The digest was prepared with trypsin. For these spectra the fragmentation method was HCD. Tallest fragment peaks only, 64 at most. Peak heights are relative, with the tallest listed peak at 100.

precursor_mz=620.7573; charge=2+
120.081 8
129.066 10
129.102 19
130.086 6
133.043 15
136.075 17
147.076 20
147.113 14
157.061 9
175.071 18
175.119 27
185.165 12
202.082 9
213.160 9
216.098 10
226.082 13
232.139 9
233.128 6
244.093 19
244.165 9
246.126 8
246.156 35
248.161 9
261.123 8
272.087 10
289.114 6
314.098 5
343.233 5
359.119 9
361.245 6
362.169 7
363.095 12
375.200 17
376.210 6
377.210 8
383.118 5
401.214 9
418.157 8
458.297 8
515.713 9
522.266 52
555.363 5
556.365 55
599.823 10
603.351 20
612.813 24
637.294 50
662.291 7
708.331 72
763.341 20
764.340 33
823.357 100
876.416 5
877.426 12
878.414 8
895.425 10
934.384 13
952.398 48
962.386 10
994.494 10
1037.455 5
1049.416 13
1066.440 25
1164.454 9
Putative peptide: SSNEDADFEAR
Confidence: high, 99%
Modifications: none
Elemental formula: C49H73N15O23
Theoretical neutral mass: 1239.5004 Da
Intensity explained: 55%
Neutral mass: 1239.500 Da
Identified fragments: 120.081 imm(F), 147.076 a2, 157.061 b2-H2O, 175.071 b2, 175.119 y1, 202.082 internal-SN, 216.098 internal-NE-CO, 226.082 internal-NE-H2O, 244.093 internal-NE, 246.156 y2, 272.087 b3-NH3, 289.114 b3, 359.119 internal-NED, 375.200 y3, 418.157 b4, 522.266 y4, 637.294 y5, 708.331 y6, 823.357 y7, 934.384 y8-H2O, 952.398 y8, 1049.416 y9-NH3, 1066.440 y9